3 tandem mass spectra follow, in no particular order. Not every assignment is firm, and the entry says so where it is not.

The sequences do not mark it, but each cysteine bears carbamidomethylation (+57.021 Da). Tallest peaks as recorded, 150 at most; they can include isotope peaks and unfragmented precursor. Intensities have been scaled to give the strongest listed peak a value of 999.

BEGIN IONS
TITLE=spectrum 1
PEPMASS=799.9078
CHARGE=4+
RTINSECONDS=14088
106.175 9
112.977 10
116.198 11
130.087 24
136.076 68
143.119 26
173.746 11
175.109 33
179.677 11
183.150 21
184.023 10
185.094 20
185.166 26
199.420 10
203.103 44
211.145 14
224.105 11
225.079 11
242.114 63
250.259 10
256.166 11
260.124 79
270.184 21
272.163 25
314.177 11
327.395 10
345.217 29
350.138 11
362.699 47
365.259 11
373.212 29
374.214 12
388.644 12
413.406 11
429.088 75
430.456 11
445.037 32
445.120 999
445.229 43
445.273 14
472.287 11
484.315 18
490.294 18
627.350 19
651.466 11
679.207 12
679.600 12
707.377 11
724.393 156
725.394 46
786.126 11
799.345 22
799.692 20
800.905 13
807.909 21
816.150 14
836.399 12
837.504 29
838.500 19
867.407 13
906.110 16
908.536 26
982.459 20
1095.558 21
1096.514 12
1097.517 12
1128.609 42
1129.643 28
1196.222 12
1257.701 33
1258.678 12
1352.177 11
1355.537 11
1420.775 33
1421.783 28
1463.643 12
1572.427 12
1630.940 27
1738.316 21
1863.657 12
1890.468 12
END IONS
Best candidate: TTGIVLDSGDGVTHNVPIYEGYALPHAIMR
Reliability: 60%
Alternatives: none close
Fragment annotation:
136.076  Y immonium
175.109  a2
185.094  b2-H2O
203.103  b2
242.114  b3-H2O
260.124  b3
270.184  internal-GIV
272.163  internal-TGI
314.177  y5^2
345.217  a4
350.138  internal-YEG
362.699  y6^2
373.212  b4
374.214  b4 M+1
472.287  b5
627.350  y5
707.377  y6-NH3
724.393  y6
725.394  y6 M+1
908.536  y8
1128.609  y10

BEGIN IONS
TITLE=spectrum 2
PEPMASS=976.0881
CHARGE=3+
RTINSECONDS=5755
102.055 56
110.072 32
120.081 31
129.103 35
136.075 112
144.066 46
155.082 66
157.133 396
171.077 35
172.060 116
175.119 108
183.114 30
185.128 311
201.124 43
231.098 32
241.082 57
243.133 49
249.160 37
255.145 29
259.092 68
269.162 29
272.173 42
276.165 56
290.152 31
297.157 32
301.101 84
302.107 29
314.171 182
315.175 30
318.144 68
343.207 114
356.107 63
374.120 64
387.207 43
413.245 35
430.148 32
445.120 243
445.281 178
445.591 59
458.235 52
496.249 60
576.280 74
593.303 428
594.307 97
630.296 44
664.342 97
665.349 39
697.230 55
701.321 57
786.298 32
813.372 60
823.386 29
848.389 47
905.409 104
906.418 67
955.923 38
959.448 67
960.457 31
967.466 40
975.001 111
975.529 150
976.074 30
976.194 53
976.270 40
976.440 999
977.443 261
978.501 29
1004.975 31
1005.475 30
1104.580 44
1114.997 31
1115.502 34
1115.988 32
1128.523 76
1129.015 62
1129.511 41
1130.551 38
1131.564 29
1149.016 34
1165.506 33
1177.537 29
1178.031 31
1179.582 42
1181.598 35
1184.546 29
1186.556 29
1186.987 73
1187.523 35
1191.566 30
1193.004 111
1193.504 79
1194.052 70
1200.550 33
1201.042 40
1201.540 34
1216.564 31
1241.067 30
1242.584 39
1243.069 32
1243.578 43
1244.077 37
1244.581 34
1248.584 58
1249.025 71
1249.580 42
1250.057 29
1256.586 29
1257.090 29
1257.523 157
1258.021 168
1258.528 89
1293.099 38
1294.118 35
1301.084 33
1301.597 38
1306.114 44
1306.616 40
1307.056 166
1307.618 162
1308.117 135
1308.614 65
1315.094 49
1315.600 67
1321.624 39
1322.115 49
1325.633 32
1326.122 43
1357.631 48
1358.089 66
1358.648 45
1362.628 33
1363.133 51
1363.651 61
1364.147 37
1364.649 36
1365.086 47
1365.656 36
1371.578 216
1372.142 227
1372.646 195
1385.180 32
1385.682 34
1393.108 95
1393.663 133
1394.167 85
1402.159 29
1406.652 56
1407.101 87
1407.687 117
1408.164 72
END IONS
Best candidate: [Acetyl]-MDDDIAALVVDNGSGM[Oxidation]CKAGFAGDDAPR
Reliability: 85%
Alternatives: [Acetyl]-M[Oxidation]DDDIAALVVDNGSGMCKAGFAGDDAPR, 5%
The peaks do not settle the modification site.
Error: -5.3 ppm | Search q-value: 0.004 | Protein: Actin, cytoplasmic 1 (ACTB, P60709) | Order not fixed by the main ion series: M1-D11, N12-A19, G23-D24
Fragment annotation (first sequence):
120.081  F immonium
175.119  y1
255.145  y2-NH3
272.173  y2
343.207  y3
458.235  y4
630.296  y6
701.321  y7
848.389  y8
905.409  y9
906.418  y9 M+1
1149.016  b22^2
1200.550  b11

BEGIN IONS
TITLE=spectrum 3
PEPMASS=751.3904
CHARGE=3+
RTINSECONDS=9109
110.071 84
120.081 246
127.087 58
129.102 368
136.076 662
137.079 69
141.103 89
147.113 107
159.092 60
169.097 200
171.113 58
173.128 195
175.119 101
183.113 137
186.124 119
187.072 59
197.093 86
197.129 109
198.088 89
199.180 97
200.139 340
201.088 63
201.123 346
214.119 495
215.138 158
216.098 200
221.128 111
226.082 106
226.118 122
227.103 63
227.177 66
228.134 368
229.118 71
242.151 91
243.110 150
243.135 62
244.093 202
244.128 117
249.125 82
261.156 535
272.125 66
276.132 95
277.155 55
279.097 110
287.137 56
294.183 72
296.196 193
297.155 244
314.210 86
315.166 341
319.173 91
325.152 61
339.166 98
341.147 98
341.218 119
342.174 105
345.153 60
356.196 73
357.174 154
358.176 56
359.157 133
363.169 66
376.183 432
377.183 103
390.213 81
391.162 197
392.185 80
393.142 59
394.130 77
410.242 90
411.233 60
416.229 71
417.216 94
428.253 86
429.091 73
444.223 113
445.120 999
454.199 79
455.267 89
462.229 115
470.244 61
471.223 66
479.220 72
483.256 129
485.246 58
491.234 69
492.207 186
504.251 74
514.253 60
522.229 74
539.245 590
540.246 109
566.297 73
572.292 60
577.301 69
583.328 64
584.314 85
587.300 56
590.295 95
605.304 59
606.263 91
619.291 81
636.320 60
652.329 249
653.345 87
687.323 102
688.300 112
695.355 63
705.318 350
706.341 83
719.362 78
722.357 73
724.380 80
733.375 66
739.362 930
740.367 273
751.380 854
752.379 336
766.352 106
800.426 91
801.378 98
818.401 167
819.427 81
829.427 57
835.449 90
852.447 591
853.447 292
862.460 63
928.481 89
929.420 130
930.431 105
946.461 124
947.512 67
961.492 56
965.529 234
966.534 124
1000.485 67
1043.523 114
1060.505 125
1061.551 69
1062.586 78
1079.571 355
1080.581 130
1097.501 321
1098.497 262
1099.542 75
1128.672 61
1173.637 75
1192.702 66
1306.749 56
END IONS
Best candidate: VNTFQDLQNLNLLSLYDNK
Reliability: 99%
Alternatives: none close
Error: +0.4 ppm | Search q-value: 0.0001 | Protein: Slit homolog 3 protein (SLIT3, O75094) | Order not fixed by the main ion series: V1-N2
Fragment annotation:
120.081  F immonium
129.102  y1-H2O
136.076  Y immonium
137.079  Y immonium M+1
147.113  y1
173.128  internal-LS-CO
183.113  internal-LS-H2O
186.124  a2
197.093  b2-NH3
198.088  internal-NT-H2O
199.180  internal-LL-CO
200.139  internal-NL-CO
201.123  internal-LS
214.119  b2
216.098  internal-NT
221.128  internal-TF-CO
227.177  internal-LL
228.134  internal-NL
229.118  internal-DL
242.151  internal-LQ
243.110  internal-QN
244.093  internal-QD
244.128  y2-NH3
249.125  internal-TF
261.156  y2
276.132  internal-FQ
277.155  internal-LY
279.097  internal-YD
296.196  internal-LLS-H2O
297.155  b3-H2O
314.210  internal-LLS
315.166  b3
341.218  internal-LNL
342.174  internal-NLN
357.174  internal-QDL
358.176  internal-QDL M+1
359.157  y3-NH3
376.183  y3
377.183  internal-TFQ
391.162  internal-FQD
393.142  internal-YDN
428.253  internal-NLLS
444.223  b4-H2O
462.229  b4
492.207  internal-TFQD
539.245  y4
540.246  y4 M+1
590.295  b5
652.329  y5
705.318  b6
739.362  y6
740.367  y6 M+1
801.378  b7-NH3
818.401  b7
852.447  y7
853.447  y7 M+1
946.461  b8
947.512  y8-H2O
965.529  y8
966.534  y8 M+1
1060.505  b9
1079.571  y9
1080.581  y9 M+1

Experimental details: This one is from Homo sapiens. The sample: material: umbilical artery; treatment: native (not decellularized). The protein sample was treated with trypsin for digestion. Acquisition details: instrument LTQ, fragmentation HCD.